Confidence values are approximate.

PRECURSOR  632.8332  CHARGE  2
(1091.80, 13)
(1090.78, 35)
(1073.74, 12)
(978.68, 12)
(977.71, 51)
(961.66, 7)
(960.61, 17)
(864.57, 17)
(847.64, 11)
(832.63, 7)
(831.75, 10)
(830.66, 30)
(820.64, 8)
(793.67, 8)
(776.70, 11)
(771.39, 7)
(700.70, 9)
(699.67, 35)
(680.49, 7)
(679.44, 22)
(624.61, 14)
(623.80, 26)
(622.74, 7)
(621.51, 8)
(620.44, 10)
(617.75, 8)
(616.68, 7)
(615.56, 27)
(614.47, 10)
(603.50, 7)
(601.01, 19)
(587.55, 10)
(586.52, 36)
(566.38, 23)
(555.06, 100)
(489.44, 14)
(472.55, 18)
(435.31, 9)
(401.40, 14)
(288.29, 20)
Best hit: GVM(+15.99)MMLNALIR (50%); alternatively GVMM(+15.99)MLNALIR (45%)
The fragments leave the site open.
Protein's organism: Selaginella moellendorffii
Matched peaks (best match): 288.29 -> y2; 401.40 -> y3; 472.55 -> y4; 586.52 -> y5; 699.67 -> y6; 830.66 -> y7; 555.06 -> y9++; 435.31 -> b4; 566.38 -> b5; 679.44 -> b6; 793.67 -> b7; 864.57 -> b8; 977.71 -> b9; 1090.78 -> b10; 960.61 -> b9-NH3; 1073.74 -> b10-NH3; 623.80 -> precursor-H2O++; 587.55 -> y5 13C; 680.49 -> b6 13C; 700.70 -> y6 13C; 831.75 -> y7 13C; 978.68 -> b9 13C; 1091.80 -> b10 13C

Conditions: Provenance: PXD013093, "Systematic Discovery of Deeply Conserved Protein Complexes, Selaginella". Species of origin: Selaginella moellendorffii. Enzyme used for proteolysis: trypsin. Measured on Orbitrap Fusion Lumos. Fragment masses are of low resolution, good to about 0.5 m/z.